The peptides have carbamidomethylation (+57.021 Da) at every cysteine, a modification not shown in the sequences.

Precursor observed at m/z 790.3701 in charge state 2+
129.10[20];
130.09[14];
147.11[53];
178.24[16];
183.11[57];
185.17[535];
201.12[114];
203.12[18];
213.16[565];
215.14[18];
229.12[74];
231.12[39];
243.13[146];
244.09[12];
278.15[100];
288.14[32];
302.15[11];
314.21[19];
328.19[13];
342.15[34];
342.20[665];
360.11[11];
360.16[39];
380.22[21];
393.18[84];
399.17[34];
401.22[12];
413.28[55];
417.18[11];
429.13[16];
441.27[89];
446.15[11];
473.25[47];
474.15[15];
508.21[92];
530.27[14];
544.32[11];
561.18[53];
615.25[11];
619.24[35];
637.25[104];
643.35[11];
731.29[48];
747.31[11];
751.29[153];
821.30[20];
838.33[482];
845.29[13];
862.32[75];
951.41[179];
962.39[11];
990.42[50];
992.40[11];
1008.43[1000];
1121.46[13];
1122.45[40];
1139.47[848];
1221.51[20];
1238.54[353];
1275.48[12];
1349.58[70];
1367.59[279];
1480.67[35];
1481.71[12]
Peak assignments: 129.10 [y_1-H2O] | 130.09 [y_1-NH3] | 147.11 [y_1] | 183.11 [int LS-H2O] | 185.17 [a_2] | 201.12 [int LS] | 203.12 [int VM-CO] | 213.16 [b_2] | 215.14 [int LE-CO] | 229.12 [int EV] | 231.12 [int VM] | 243.13 [int LE] | 244.09 [int NE] | 278.15 [y_2] | 288.14 [int VMG] | 302.15 [int MGL] | 314.21 [a_3] | 342.20 [b_3] | 360.16 [int EVM] | 393.18 [y_3] | 401.22 [int VMGL] | 413.28 [a_4] | 417.18 [int EVMG] | 441.27 [b_4] | 446.15 [int SNED] | 473.25 [int LEVM] | 474.15 [int NEDD] | 508.21 [y_4] | 619.24 [y_5-H2O] | 637.25 [y_5] | 751.29 [y_6] | 821.30 [y_7-NH3] | 838.33 [y_7] | 951.41 [y_8] | 990.42 [y_9-H2O] | 1008.43 [y_9] | 1121.46 [y_10-H2O] | 1122.45 [y_10-NH3] | 1139.47 [y_10] | 1221.51 [y_11-NH3] | 1238.54 [y_11] | 1349.58 [y_12-H2O] | 1367.59 [y_12] | 1480.67 [y_13]
Putative peptide: VLEVMGLSNEDDMK [99%]
Formula: C65H110N16O25S2 | Explained intensity: 94% | Source protein: Uncharacterized protein LOC113503664 (LOC113503664, A0A7E5WL72) | Organism: Trichoplusia ni | Observed mass: 1578.726 Da

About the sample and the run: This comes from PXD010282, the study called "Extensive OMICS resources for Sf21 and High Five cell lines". Species in the dataset: Spodoptera frugiperda and Trichoplusia ni. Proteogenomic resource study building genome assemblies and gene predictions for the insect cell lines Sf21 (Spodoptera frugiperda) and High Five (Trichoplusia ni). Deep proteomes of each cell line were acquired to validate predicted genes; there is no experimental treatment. Digestion protease: trypsin. Charge deconvolution was applied to those fragments whose charge was readable.